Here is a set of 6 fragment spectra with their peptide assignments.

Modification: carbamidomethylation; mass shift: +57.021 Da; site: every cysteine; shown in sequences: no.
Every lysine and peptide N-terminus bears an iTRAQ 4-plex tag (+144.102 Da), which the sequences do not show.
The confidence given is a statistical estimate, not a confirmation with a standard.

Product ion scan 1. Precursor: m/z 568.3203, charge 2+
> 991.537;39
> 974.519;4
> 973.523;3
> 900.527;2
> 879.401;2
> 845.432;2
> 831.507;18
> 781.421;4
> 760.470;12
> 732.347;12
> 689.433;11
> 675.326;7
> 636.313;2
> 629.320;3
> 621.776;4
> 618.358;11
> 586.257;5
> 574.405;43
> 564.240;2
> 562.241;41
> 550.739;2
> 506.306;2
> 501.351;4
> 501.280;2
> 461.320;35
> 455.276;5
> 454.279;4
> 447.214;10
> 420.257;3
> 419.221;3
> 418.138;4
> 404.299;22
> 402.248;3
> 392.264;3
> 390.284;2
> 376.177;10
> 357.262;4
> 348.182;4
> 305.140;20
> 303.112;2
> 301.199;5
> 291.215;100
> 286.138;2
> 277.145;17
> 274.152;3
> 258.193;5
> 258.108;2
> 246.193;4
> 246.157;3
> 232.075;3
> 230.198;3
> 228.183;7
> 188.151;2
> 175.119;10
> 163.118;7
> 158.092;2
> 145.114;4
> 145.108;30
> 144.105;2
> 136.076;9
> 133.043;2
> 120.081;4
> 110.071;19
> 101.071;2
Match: CAADLGLK
Reliability: near certain, 99%
Close rivals: n/a
Share of listed intensity explained: 65%
From protein: Adenosine 5'-monophosphoramidase HINT1 (Hint1, P70349)
Neutral mass: 1134.626 Da
Stretches of unproven order: none
Labelled peaks: 291.22 = y1, 574.41 = y4, 562.24 = b4, 461.32 = y3, 145.11 = cleaved tag, 404.30 = y2, 305.14 = b1, 831.51 = y7, 277.15 = a1, 732.35 = b6, 760.47 = y6, 689.43 = y5, 376.18 = b2, 447.21 = b3, 675.33 = b5, 348.18 = a2, 419.22 = a3, 845.43 = b7, 286.14 = int. DLG, 258.11 = int. AAD, 133.04 = immonium C(cam)

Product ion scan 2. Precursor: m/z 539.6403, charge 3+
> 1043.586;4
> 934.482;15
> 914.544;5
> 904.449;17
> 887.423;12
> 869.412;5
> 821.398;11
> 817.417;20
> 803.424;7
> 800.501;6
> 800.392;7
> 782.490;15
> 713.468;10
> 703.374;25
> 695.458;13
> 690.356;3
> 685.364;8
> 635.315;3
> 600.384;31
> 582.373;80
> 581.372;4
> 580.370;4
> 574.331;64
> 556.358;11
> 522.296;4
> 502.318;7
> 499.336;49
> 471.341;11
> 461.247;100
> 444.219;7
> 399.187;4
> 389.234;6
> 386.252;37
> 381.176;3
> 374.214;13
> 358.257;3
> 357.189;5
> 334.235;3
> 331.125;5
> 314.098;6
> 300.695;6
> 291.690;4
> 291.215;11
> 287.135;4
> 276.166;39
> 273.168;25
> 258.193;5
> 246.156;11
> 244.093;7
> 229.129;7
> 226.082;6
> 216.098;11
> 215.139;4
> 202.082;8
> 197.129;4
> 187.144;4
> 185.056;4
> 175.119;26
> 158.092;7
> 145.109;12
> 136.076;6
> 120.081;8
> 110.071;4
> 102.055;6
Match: QLLTLSNELSQAR
Reliability: near certain, 99%
Close rivals: n/a
Share of listed intensity explained: 79%
From protein: Ezrin (Ezr, P26040)
Neutral mass: 1615.899 Da
Stretches of unproven order: none
Labelled peaks: 461.25 = y4, 582.37 = b4-H2O, 574.33 = y5, 499.34 = b3, 386.25 = b2, 600.38 = b4, 175.12 = y1, 273.17 = b1, 703.37 = y6, 817.42 = y7, 904.45 = y8, 782.49 = b6-H2O, 374.21 = y3, 695.46 = b5-H2O, 887.42 = y8-NH3, 145.11 = cleaved tag, 216.10 = int. SQ, 246.16 = y2, 471.34 = a3, 713.47 = b5, 202.08 = int. SN, 685.36 = y6-H2O, 444.22 = y4-NH3, 244.09 = int. NE, 229.13 = y2-NH3, 800.39 = y7-NH3, 158.09 = y1-NH3, 226.08 = int. NE-H2O, 102.06 = immonium E, 800.50 = b6, 357.19 = y3-NH3, 914.54 = b7, 331.13 = int. SNE, 1043.59 = b8, 187.14 = int. LT-CO, 197.13 = int. LT-H2O, 215.14 = int. LT, 287.14 = int. SQA, 358.26 = a2

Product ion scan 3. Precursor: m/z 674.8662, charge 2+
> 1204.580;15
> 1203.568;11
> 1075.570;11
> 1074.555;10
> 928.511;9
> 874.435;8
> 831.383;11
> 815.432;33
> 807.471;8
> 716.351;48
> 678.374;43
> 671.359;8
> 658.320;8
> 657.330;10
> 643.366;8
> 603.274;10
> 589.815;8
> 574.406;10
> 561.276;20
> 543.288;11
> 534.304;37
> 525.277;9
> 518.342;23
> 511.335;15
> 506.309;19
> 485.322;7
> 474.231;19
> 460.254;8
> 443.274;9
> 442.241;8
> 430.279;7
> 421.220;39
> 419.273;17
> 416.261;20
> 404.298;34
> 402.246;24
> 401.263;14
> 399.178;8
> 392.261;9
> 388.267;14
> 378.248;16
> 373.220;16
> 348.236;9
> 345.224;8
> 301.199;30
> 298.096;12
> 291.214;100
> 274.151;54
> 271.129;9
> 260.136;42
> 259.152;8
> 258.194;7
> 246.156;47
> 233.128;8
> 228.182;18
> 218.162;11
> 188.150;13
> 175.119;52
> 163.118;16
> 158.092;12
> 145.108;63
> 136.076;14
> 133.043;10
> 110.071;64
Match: EFLHCVQK
Reliability: near certain, 99%
Close rivals: n/a
Share of listed intensity explained: 50%
From protein: Carnitine O-palmitoyltransferase 2, mitochondrial (Cpt2, P52825)
Neutral mass: 1347.718 Da
Stretches of unproven order: none
Labelled peaks: 291.21 = y1, 110.07 = immonium H, 145.11 = cleaved tag, 274.15 = b1, 246.16 = a1, 678.37 = y4, 421.22 = b2, 534.30 = b3, 815.43 = y5, 402.25 = y2-NH3, 518.34 = y3, 506.31 = a3, 419.27 = y2, 401.26 = y2-H2O, 298.10 = int. HC, 831.38 = b5, 1075.57 = y7, 133.04 = immonium C(cam), 928.51 = y6, 643.37 = a4, 671.36 = b4

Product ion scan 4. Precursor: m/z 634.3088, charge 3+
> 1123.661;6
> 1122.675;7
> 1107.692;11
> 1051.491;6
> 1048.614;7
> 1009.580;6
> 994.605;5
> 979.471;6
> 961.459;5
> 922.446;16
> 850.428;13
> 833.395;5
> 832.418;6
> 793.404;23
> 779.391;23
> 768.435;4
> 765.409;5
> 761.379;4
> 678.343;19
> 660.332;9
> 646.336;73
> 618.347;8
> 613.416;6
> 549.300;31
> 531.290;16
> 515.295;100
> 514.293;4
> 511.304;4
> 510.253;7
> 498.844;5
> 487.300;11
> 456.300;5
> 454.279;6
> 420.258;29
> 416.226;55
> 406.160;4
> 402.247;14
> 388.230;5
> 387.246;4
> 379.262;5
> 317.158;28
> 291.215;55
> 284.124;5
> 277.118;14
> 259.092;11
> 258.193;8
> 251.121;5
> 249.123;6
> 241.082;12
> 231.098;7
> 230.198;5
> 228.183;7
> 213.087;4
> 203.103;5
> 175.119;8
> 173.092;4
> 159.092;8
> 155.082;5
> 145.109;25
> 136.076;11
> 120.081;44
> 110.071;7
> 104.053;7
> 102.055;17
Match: GDVVMFEEATEEEK
Reliability: near certain, 99%
Close rivals: n/a
Share of listed intensity explained: 81%
From protein: Carboxylesterase 5A (Ces5a, Q6AW46)
Neutral mass: 1899.905 Da
Stretches of unproven order: G1-D2
Labelled peaks: 515.30 = b4, 646.34 = b5, 291.22 = y1, 416.23 = b3, 120.08 = immonium F, 549.30 = y3, 420.26 = y2, 317.16 = b2, 145.11 = cleaved tag, 793.40 = b6, 779.39 = y5, 678.34 = y4, 102.06 = immonium E, 922.45 = b7, 531.29 = y3-H2O, 402.25 = y2-H2O, 277.12 = int. FE, 850.43 = y6, 241.08 = int. EE-H2O, 487.30 = a4, 259.09 = int. EE, 660.33 = y4-H2O, 231.10 = int. TE, 104.05 = immonium M, 832.42 = y6-H2O, 1051.49 = b8, 249.12 = int. FE-CO, 979.47 = y7, 388.23 = a3, 203.10 = int. TE-CO, 765.41 = a6, 961.46 = y7-H2O, 833.40 = y6-NH3, 155.08 = int. AT-H2O, 213.09 = int. TE-H2O, 173.09 = int. AT, 761.38 = y5-H2O, 406.16 = int. FEE

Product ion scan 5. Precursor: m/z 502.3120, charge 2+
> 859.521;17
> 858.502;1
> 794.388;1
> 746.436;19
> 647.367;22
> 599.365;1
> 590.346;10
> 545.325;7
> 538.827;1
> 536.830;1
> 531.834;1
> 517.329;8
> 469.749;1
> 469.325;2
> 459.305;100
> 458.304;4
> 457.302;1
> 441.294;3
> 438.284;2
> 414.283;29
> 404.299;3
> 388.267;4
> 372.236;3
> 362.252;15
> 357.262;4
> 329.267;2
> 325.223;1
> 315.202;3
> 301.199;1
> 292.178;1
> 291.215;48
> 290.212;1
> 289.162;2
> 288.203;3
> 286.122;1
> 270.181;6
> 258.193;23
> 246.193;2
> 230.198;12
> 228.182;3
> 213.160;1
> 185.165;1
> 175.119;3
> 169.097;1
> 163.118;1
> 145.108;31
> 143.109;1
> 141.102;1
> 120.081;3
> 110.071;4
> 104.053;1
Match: LVGMPAK
Reliability: near certain, 99%
Close rivals: n/a
Share of listed intensity explained: 81%
From protein: Stress-70 protein, mitochondrial (Hspa9, P38647)
Neutral mass: 1002.609 Da
Stretches of unproven order: none
Labelled peaks: 459.31 = y3, 291.22 = y1, 145.11 = cleaved tag, 414.28 = b3, 258.19 = b1, 647.37 = y5, 746.44 = y6, 362.25 = y2, 230.20 = a1, 590.35 = y4, 517.33 = a4, 545.33 = b4, 357.26 = b2, 441.29 = y3-H2O, 329.27 = a2, 141.10 = int. PA-CO, 169.10 = int. PA, 104.05 = immonium M, 286.12 = int. GMP

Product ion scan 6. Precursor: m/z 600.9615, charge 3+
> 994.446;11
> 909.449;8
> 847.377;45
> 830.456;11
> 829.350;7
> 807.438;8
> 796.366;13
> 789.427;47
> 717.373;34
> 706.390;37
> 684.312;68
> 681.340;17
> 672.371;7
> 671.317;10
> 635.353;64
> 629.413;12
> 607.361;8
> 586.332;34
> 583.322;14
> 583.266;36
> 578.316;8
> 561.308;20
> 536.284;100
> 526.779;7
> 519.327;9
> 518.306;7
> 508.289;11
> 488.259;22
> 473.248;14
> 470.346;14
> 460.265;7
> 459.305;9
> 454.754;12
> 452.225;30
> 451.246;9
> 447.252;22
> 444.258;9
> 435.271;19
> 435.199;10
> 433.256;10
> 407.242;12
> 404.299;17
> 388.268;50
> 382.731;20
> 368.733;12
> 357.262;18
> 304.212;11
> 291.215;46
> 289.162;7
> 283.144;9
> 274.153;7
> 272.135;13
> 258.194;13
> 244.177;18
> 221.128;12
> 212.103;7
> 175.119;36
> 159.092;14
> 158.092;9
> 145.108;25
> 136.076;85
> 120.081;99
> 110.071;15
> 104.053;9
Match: VYEVATFYTMYNR
Reliability: near certain, 99%
Close rivals: n/a
Share of listed intensity explained: 56%
From protein: NADH dehydrogenase [ubiquinone] flavoprotein 2, mitochondrial (Ndufv2, Q9D6J6)
Neutral mass: 1799.863 Da
Stretches of unproven order: none
Labelled peaks: 536.28 = b3, 120.08 = immonium F, 136.08 = immonium Y, 684.31 = y5, 635.35 = b4, 789.43 = b6-H2O, 847.38 = y6, 706.39 = b5, 175.12 = y1, 583.27 = y4, 452.23 = y3, 145.11 = cleaved tag, 244.18 = b1, 272.14 = y2-NH3, 407.24 = b2, 994.45 = y7, 508.29 = a3, 435.20 = y3-NH3, 158.09 = y1-NH3, 104.05 = immonium M, 807.44 = b6, 607.36 = a4, 289.16 = y2

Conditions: In terms of species, the sample is from Mus musculus. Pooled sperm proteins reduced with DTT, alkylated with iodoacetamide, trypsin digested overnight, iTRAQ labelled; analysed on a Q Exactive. The sample: material: sperm; itraq mix: Cmtm4 knockout and wild type. Proteolysis: trypsin. Mass spectrometer used: Q Exactive.